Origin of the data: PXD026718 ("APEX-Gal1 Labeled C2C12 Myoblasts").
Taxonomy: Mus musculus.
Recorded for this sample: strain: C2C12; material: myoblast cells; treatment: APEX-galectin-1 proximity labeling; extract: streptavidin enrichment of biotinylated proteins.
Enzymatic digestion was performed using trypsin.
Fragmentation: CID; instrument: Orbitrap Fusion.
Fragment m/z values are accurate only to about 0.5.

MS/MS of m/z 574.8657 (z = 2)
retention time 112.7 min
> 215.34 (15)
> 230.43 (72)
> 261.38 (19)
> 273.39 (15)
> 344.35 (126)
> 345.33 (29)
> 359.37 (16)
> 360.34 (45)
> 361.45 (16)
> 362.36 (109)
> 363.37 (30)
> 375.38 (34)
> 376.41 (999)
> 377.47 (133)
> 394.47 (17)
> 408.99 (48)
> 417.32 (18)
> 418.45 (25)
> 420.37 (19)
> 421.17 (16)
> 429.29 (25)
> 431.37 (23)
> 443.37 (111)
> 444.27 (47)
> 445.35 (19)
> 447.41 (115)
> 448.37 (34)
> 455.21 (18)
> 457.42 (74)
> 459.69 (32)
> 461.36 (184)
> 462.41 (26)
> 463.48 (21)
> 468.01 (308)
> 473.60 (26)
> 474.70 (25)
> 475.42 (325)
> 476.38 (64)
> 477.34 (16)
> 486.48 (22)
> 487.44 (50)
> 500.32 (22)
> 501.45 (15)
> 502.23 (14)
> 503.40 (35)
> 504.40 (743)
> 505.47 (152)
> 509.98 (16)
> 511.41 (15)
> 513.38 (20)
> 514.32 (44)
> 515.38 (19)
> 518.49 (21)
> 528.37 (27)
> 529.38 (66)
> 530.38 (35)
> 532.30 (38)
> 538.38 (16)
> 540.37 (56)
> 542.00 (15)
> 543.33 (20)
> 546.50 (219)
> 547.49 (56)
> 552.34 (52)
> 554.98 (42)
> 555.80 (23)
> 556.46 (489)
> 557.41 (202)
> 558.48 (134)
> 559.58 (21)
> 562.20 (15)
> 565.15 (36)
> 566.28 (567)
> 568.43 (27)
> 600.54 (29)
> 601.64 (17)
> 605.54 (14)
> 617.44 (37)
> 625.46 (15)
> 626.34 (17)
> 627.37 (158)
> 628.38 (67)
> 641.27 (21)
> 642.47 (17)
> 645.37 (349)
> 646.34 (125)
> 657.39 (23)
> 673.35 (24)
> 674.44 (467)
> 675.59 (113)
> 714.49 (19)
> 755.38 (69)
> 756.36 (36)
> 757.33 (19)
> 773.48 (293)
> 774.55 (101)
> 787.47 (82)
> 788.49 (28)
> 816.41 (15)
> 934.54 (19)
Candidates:
1. LTFLVAQK[+229.1629], probability 0.95
Precursor error: +0.1 ppm | Share of listed intensity explained: 71% | Cleavages seen: 5 of 7 | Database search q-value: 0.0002 | Neutral mass: 1147.717 Da | Residues whose order the peaks leave open: L1-T2, V5-A6
Fragment matches:
ion	m/z
y1	376.41
y2	504.40
precursor-18^2+	566.28
b5-18	556.46
y4	674.44
b6	645.37
b4	475.42
y6^2+	468.01
b7	773.48
a5	546.50
b6-18	627.37
y2 iso1	505.47
y1 iso1	377.47
b3-18	344.35
b6 iso1	646.34
a4	447.41
y4 iso1	675.59
b3	362.36
b7 iso1	774.55
y5	787.47
b4-18	457.42
b6-18 iso1	628.38
b4 iso1	476.38
y2-17	487.44
b3 iso1	363.37
y5 iso1	788.49